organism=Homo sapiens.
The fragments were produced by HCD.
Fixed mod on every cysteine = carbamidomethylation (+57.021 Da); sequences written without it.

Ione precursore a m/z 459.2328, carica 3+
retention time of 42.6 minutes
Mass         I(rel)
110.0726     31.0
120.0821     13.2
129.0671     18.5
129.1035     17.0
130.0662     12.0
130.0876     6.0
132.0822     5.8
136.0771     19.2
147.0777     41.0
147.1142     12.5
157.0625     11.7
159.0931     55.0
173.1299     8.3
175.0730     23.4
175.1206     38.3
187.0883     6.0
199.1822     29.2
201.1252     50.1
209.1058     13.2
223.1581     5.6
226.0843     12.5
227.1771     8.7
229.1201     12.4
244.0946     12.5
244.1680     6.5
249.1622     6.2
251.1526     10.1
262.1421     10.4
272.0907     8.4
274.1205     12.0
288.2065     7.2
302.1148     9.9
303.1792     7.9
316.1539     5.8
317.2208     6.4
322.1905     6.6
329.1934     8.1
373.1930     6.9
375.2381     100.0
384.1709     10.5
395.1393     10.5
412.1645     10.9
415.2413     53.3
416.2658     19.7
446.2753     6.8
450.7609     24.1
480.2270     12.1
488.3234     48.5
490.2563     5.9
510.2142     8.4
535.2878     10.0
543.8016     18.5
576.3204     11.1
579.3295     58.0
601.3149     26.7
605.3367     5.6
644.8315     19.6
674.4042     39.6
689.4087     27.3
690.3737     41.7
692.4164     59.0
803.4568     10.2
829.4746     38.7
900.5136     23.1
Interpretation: SSDWAHLYLQR (99%)
Molecular formula: C62H90N18O18 | Calculated monoisotopic mass: 1374.6680 Da | Intensity explained: 51% | Bond coverage: 10 of 10 | Protein: Disintegrin and metalloproteinase domain-containing protein 30 (ADAM30, Q9UKF2) | Residues: 289-299 | Precursor neutral mass: 1374.677 Da
Matched peaks:
- 692.42: y5
- 579.33: y4
- 159.09: imm W
- 415.24: y6++
- 147.08: a2
- 829.47: y6
- 175.12: y1
- 110.07: imm H
- 601.31: y9++
- 450.76: y7++
- 175.07: b2
- 900.51: y7
- 416.27: y3
- 644.83: y10++
- 136.08: imm Y
- 543.80: y8++
- 209.11: int(AH)
- 274.12: int(DW-CO)
- 157.06: b2-H2O
- 251.15: int(HL)
- 535.29: y8-NH3++
- 302.11: int(DW)
- 272.09: b3-H2O
- 510.21: int(DWAH)
- 303.18: y2
- 322.19: int(AHL)
- 223.16: int(HL-CO)